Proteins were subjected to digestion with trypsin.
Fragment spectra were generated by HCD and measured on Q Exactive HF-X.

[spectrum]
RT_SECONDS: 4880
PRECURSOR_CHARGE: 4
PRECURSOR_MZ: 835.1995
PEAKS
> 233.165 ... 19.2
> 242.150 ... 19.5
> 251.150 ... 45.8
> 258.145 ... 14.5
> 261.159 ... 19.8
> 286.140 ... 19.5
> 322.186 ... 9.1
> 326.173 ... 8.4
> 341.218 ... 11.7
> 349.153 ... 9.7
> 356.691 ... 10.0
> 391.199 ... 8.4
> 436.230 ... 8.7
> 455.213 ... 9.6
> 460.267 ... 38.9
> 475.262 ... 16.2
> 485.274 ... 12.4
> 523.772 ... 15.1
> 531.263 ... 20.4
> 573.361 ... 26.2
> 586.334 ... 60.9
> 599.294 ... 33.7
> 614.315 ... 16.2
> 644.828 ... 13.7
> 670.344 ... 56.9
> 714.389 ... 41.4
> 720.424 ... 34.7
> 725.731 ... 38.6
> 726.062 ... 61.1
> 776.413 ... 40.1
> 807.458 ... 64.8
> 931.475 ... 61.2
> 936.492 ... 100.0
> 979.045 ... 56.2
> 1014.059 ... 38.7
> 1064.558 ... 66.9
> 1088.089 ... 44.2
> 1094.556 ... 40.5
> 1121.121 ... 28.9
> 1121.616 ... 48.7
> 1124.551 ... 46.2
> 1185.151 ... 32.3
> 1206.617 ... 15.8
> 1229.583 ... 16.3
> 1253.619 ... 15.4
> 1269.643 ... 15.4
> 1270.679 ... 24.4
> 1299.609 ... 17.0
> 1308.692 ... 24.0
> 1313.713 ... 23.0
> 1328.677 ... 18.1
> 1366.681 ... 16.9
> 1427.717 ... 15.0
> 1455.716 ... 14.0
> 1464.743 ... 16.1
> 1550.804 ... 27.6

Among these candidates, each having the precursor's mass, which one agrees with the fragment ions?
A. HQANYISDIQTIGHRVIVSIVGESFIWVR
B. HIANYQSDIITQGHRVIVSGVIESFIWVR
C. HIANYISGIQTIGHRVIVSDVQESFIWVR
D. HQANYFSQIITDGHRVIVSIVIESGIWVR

Result: C, HIANYISGIQTIGHRVIVSDVQESFIWVR. Ion matches (b and y): 5 for A, 9 for B, 18 for C and 3 for D.

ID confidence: very strong
Fragment assignments: y3 = 460.267 | y4 = 573.361 | y5 = 720.424 | y6 = 807.458 | y7 = 936.492 | y8 = 1064.558 | y12 = 1464.743 | y17++ = 1014.059 | y19++ = 1121.121 | y20++ = 1185.151 | y23++ = 1313.713 | b2 = 251.150 | b3 = 322.186 | b4 = 436.230 | b5 = 599.294 | b6++ = 356.691 | b20++ = 1088.089 | b20+++ = 725.731 | y8-H2O++ = 523.772 | b7-H2O++ = 391.199 | int(FI-CO) = 233.165 | int(IQ) = 242.150 | int(ISG) = 258.145 | int(FI) = 261.159 | int(ANY) = 349.153 | b20+++ 13C = 726.062 | y19++ 13C = 1121.616